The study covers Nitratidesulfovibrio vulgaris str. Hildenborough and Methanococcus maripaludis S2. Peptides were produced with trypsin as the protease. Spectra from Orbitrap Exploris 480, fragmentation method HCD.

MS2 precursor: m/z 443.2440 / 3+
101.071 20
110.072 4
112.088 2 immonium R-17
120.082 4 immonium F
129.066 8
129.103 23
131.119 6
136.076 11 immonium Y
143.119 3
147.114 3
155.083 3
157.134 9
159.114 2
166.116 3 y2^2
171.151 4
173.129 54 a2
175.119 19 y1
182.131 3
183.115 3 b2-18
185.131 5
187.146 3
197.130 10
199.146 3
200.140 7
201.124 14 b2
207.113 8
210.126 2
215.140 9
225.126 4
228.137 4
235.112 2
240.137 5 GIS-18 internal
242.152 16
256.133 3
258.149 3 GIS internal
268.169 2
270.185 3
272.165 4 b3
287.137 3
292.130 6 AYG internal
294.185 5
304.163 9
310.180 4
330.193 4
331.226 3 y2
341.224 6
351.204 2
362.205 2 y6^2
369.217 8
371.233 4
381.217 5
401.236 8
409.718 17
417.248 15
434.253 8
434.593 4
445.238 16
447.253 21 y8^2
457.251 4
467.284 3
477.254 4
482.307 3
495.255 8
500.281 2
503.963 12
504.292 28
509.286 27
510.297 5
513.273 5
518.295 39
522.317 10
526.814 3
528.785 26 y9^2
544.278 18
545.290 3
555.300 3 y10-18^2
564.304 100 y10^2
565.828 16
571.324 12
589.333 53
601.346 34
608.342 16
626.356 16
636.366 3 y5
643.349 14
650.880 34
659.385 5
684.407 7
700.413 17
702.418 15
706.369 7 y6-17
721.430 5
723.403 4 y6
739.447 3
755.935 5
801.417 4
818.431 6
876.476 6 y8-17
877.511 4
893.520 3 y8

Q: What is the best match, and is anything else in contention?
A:
* SIAYGISSAFRR, near certain

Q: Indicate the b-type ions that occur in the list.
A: b2 and b3.

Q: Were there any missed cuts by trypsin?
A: 1, after R11.

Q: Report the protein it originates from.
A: Enoyl-[acyl-carrier-protein] reductase [NADH] (fabI, Q72DY5, Nitratidesulfovibrio vulgaris), residues 18 to 29.